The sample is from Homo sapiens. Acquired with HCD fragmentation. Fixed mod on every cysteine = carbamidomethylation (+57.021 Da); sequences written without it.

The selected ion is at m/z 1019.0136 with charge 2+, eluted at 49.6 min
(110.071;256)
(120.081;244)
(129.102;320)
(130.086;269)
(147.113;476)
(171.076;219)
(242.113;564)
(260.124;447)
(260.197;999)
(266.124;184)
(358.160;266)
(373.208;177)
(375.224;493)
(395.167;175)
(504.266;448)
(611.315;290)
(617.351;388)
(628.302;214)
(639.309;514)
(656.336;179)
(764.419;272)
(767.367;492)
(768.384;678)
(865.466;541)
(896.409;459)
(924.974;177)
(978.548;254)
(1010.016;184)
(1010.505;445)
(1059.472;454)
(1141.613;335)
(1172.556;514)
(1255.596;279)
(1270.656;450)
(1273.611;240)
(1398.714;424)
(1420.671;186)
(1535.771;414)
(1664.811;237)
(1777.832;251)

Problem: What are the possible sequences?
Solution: STALEHQEYITFLEDLK
Probability correct: 0.99
Could also be: none

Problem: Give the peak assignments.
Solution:
  260.197 y2+
  768.384 y12++
  242.113 b3-H2O+
  865.466 y7+
  639.309 b6+
  1172.556 b10+
  375.224 y3+
  767.367 b7+
  147.113 y1+
  896.409 b8+
  1059.472 b9+
  1270.656 y10+
  504.266 y4+
  260.124 b3+
  1010.505 prec-NH3++
  1398.714 y11+
  1535.771 y12+
  617.351 y5+
  1141.613 y9+
  129.102 y1-H2O+
  611.315 a6+
  1255.596 b11-H2O+
  764.419 y6+
  130.086 y1-NH3+
  358.160 internal LED
  110.071 immonium H
  978.548 y8+
  1777.832 b15+
  120.081 immonium F
  1273.611 b11+
  1664.811 y13+
  171.076 b2-H2O+
  628.302 b11-H2O++
  1420.671 b12+
  266.124 internal HQ
  924.974 y15++
  373.208 b4+
  395.167 internal EHQ